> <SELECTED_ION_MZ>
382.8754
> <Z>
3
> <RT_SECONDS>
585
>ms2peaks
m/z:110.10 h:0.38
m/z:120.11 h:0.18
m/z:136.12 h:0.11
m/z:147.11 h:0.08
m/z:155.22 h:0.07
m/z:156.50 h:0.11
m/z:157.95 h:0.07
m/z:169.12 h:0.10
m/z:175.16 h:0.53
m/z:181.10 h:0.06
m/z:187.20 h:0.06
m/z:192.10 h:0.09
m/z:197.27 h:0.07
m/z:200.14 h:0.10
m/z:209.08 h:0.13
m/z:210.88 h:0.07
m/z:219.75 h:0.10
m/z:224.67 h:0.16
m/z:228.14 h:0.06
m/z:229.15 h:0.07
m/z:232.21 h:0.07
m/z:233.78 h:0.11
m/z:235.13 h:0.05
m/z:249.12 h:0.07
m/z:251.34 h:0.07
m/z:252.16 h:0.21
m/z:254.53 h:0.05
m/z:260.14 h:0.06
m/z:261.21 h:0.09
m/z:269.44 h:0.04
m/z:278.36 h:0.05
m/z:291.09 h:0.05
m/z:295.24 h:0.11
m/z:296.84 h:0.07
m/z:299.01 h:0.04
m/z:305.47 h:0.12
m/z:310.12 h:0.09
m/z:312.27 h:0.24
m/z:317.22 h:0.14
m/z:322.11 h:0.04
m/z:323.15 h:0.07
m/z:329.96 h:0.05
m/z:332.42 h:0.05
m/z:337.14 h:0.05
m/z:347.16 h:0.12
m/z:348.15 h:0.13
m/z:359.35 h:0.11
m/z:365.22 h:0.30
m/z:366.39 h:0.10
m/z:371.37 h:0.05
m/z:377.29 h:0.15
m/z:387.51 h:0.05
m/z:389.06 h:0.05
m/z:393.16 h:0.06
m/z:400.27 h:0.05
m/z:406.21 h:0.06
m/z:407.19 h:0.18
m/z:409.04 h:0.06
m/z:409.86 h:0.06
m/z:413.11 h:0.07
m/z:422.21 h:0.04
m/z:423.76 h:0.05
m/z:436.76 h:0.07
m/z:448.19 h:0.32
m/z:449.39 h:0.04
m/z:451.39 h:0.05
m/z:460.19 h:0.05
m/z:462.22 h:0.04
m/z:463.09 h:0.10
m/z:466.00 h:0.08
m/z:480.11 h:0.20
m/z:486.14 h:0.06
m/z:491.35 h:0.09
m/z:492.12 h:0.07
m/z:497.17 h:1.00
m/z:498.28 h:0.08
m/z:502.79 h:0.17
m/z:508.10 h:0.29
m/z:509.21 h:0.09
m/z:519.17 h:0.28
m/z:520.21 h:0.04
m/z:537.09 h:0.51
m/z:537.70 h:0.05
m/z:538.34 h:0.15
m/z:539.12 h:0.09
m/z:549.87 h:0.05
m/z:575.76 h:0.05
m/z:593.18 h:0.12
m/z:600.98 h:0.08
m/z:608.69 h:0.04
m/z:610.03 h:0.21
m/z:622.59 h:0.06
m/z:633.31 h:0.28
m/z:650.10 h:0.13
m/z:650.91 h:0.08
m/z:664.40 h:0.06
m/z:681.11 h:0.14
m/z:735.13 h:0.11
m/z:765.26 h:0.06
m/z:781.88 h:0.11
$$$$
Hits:
1. HNITALNAHR, 0.99
Modifications: none
Calculated mass: 1145.6054 Da
Error: -0.9 ppm
Share of listed intensity explained: 39%
Bond coverage: 7 of 9
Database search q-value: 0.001
Observed mass: 1145.604 Da
Specificity: one end was not made by the enzyme
Residues the ladder does not order: H1-N2, I3-T4
Peak identities:
110.10: imm H
175.16: y1
192.10: y3++
233.78: b4++
252.16: b2
305.47: y5++
312.27: y2
347.16: b3-H2O
348.15: b3-NH3
365.22: b3 or y3-H2O
448.19: y8++
480.11: y4-NH3
497.17: y4
498.28: y4 iso1
537.09: b5
650.10: b6
681.11: y6

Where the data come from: Digestion protease: trypsin. The peptide ions were fragmented by HCD; the mass spectrometer was Orbitrap Fusion Lumos. The fragment scans are low resolution (about ±0.5 m/z).